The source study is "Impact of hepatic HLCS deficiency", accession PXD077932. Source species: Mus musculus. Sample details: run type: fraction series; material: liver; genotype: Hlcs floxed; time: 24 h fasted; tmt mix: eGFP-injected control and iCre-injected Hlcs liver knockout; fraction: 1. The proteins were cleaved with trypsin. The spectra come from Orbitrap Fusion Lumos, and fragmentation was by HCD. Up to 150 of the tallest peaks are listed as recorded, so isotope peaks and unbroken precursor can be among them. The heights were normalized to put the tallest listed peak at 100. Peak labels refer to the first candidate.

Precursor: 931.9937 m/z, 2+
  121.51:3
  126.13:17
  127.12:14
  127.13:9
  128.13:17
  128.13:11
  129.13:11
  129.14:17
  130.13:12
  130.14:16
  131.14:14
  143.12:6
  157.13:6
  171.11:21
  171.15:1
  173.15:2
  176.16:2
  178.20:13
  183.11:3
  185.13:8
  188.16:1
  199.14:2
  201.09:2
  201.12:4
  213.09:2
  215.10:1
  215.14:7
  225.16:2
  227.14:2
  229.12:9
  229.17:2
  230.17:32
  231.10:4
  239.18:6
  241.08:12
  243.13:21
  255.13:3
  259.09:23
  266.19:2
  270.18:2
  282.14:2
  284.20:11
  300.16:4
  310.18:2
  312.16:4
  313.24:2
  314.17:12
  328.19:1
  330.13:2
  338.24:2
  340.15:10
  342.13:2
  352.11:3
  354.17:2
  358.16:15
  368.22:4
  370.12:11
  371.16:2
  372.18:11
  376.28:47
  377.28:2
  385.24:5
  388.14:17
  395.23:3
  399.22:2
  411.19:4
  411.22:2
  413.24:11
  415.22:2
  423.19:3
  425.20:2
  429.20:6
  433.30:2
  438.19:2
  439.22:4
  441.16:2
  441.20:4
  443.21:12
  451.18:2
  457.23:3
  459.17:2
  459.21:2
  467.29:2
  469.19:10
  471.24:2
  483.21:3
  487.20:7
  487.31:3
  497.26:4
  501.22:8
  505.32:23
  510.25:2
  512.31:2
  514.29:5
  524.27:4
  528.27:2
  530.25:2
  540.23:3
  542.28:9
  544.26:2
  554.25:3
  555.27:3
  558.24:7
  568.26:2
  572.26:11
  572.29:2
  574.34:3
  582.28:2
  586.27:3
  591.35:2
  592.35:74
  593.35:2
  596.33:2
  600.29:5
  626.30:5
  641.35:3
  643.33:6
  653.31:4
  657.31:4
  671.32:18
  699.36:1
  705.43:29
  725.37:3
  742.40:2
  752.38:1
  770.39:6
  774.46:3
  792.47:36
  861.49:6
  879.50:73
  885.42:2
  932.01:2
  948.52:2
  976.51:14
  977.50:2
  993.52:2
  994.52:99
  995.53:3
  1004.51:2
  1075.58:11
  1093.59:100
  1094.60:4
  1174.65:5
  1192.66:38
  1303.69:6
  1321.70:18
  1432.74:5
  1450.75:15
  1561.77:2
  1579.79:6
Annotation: 376.28 y1 +K[TMT6plex]; 505.32 y2 +E; 592.35 y3 +S; 705.43 y4 +I; 792.47 y5 +S; 879.50 y6 +S; 994.52 y7 +D; 1093.59 y8 +V; 1192.66 y9 +V; 1321.70 y10 +E; 1450.75 y11 +E; 1579.79 y12 +E; 171.11 b2 +VA; 284.20 b3 +L; 413.24 b4 +E; 542.28 b5 +E; 671.32 b6 +E; 770.39 b7 +V; 487.31 y2-H2O; 574.34 y3-H2O; 774.46 y5-H2O; 861.49 y6-H2O; 976.51 y7-H2O; 977.50 y7-NH3; 1075.58 y8-H2O; 1174.65 y9-H2O; 1303.69 y10-H2O; 1432.74 y11-H2O; 1561.77 y12-H2O; 266.19 b3-H2O; 395.23 b4-H2O; 524.27 b5-H2O; 653.31 b6-H2O; 752.38 b7-H2O; 143.12 a2; 385.24 a4; 514.29 a5; 643.33 a6; 742.40 a7; 157.13 int AL-CO; 171.15 int VV-CO; 183.11 int SI-H2O; 185.13 int AL; 199.14 int VV; 201.12 int SI; 215.10 int VD; 215.14 int LE-CO; 229.12 int EV; 231.10 int EE-CO; 241.08 int EE-H2O; 243.13 int LE; 259.09 int EE; 310.18 int EVV-H2O; 314.17 int ALE; 328.19 int EVV; 340.15 int EEV-H2O; 354.17 int LEE-H2O; 358.16 int EEV; 370.12 int EEE-H2O; 372.18 int LEE; 388.14 int EEE; 443.21 int ALEE; 457.23 int EEVV; 487.20 int EEEV; 501.22 int LEEE; 230.17 whole tag; 126.13 tag reporter; 127.12 tag reporter; 127.13 tag reporter; 128.13 tag reporter; 128.13 tag reporter; 129.13 tag reporter; 129.14 tag reporter; 130.13 tag reporter; 130.14 tag reporter; 131.14 tag reporter; 377.28 y1 M+1; 593.35 y3 M+1; 995.53 y7 M+1; 1094.60 y8 M+1
Peptide matches:
  VALEEEVVDSSISEK[TMT6plex] (99%)
Modifications: a TMT 6/10/11-plex tag on K15 | Elemental formula: C77[13C]4H136N17[15N]O31 | Calculated monoisotopic mass: 1861.9723 Da | Precursor mass error: +0.3 ppm | Intensity explained: 84% | Protein's organism: Mus musculus | Measured neutral mass: 1861.973 Da | Order not fixed by the main ion series: V1-A2